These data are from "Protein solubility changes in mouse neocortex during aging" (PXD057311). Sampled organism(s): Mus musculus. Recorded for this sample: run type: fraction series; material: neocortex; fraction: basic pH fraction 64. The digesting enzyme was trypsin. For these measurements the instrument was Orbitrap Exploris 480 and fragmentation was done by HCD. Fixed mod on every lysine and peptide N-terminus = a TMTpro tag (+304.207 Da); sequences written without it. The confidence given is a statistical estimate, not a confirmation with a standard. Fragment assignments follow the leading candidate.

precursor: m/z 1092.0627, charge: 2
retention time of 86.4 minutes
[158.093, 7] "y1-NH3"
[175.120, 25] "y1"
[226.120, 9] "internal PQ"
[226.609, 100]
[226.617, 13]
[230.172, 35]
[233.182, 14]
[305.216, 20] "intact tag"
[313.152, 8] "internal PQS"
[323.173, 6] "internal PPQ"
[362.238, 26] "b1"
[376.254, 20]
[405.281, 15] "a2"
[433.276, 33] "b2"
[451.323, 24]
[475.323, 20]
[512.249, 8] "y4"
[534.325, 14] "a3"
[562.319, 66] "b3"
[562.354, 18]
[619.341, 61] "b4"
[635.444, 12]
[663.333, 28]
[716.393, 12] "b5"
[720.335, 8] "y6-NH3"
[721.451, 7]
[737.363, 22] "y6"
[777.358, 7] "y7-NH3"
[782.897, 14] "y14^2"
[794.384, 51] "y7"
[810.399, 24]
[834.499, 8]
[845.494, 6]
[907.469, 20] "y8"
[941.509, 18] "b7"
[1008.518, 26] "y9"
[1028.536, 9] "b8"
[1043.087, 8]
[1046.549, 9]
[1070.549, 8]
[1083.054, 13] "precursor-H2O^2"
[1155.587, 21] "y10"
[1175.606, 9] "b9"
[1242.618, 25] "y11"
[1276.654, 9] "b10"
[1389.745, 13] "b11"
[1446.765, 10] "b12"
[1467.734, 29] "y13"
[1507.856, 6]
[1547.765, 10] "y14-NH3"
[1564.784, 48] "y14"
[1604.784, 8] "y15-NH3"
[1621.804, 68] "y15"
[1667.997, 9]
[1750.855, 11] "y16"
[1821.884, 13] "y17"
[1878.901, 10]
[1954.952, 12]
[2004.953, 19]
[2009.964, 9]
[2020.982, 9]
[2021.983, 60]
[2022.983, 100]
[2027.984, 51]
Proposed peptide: GAEGPPQSFTLGPQSSYR (very strong, 99%)
PTMs: only the fixed ones | Chemical formula: C90[13C]7H148N24[15N]2O31 | Monoisotopic mass: 2182.0979 Da | Precursor mass error: +5.9 ppm | Cleavages seen: 13 of 17 | Order taken from the database: P6-Q7, P13-Q14, S15-Y17